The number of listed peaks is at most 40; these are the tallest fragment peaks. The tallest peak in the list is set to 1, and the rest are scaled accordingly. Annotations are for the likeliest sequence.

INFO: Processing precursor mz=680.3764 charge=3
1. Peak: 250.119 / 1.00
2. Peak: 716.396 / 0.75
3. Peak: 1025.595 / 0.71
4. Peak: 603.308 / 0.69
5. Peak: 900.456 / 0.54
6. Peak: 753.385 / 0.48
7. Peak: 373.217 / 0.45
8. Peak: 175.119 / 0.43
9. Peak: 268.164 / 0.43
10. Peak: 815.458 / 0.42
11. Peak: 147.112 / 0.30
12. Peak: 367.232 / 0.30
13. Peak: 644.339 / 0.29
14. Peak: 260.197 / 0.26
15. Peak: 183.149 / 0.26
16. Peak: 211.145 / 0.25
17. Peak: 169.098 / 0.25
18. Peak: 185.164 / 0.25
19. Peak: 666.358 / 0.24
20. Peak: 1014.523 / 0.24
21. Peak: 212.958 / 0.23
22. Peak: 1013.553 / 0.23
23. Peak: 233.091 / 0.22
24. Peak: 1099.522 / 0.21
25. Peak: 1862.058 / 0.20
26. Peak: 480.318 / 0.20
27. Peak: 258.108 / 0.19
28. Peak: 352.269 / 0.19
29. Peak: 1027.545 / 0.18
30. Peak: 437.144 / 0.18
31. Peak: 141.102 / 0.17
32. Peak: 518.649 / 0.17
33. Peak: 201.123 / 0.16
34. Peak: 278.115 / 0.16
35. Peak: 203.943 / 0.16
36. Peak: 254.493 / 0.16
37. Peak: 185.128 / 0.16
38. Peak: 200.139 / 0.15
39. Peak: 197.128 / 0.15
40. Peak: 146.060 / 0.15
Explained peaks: y1 = 175.119, y3 = 373.217, y5 = 603.308, y6 = 716.396, y7 = 815.458, y9 = 1025.595, b2 = 278.115, b6 = 644.339, b9 = 1014.523, a2 = 250.119, internal PA-CO = 141.102, internal PA = 169.098, internal PL-CO = 183.149, internal PL = 211.145, internal QE = 258.108, internal PAV = 268.164, internal PAVV = 367.232, internal PAVVI = 480.318
Likeliest peptide: NYPAVVIQEPLVLTEPTR
Est. probability: 0.90
Mods: none
Molecular formula: C93H151N23O28
Theoretical neutral mass: 2038.1099 Da
Matched intensity: 59%
From protein: Dimethylglycine dehydrogenase (DMGDH, F1MDJ6)
Protein positions: 866-883
Neutral mass: 2038.107 Da

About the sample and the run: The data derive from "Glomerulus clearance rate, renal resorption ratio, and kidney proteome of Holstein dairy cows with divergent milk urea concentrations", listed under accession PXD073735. Organism of origin: Bos taurus. Conditions of this sample: strain: German Holstein; material: kidney cortex and medulla; medium: total mixed ration, 15% crude protein. enzyme=trypsin. The instrument was Q Exactive HF.